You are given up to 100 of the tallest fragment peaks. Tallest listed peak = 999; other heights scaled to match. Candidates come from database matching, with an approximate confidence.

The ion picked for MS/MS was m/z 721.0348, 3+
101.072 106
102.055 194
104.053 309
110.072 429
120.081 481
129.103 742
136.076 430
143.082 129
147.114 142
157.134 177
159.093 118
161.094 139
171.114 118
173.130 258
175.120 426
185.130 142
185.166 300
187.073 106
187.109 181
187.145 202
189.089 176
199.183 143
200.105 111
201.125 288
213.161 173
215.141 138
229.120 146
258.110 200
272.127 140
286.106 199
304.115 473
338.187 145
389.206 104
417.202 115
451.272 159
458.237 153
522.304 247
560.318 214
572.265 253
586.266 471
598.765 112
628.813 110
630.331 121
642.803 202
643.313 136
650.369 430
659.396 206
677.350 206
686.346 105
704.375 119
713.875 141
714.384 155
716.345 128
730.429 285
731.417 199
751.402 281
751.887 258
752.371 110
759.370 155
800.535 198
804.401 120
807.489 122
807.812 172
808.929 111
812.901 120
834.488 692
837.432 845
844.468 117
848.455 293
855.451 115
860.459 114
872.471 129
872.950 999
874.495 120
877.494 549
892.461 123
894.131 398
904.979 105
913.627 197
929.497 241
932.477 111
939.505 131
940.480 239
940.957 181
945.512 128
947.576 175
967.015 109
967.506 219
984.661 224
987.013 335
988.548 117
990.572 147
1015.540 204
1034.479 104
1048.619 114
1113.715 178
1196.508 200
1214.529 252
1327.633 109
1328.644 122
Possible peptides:
* MPMQDRFQHLFAVISGQR, 0.99
PTMs: none; Chemical formula: C95H149N29O25S2; Intensity explained: 25%; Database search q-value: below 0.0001; Taxon: Nitratidesulfovibrio vulgaris; Measured neutral mass: 2160.083 Da
Peak assignments:
Imm-Q 101.072
Imm-M 104.053
Imm-H 110.072
Imm-F 120.081
y1 175.120
y5 560.318
b9++ 586.266
b10++ 642.803
y6 659.396
b11++ 716.345
y7 730.429
y14++ 837.432
y8-NH3 860.459
y8 877.494
y15-H2O++ 892.461
y16++ 967.015
y9 990.572
y17++ 1015.540
b8 1034.479

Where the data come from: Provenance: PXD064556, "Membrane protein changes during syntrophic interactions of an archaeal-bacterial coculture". Organisms in this study: Nitratidesulfovibrio vulgaris str. Hildenborough and Methanococcus maripaludis S2. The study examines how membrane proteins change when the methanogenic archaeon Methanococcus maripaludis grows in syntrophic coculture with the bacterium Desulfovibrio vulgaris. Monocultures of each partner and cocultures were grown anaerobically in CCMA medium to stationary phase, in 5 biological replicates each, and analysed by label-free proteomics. Conditions of this sample: material: whole cells; medium: CCMA medium, anaerobic, 37 °C; time: stationary phase. The digestion used trypsin. Instrument and fragmentation method: Orbitrap Exploris 480, HCD.